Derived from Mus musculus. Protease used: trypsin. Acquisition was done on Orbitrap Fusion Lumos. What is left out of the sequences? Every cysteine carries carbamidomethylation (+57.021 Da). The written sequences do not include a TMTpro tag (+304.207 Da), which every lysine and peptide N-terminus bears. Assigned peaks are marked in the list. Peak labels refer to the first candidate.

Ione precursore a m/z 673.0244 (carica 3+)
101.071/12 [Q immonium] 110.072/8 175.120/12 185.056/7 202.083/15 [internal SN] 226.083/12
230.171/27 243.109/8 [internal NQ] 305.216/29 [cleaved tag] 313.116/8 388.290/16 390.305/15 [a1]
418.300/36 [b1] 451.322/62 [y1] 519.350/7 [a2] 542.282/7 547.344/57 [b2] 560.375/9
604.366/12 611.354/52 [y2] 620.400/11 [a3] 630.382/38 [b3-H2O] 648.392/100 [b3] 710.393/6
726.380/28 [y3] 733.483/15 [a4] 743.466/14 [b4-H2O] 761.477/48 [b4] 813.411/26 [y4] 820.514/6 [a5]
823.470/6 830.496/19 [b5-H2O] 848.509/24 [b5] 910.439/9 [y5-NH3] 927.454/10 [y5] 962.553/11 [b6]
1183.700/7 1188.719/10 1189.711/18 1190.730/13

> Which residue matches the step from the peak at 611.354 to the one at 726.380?
Taking the difference yields 115.026, in agreement with aspartate (D), residue mass 115.027.

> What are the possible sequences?
LETLSNQNSDCK [99%]

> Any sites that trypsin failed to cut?
None present.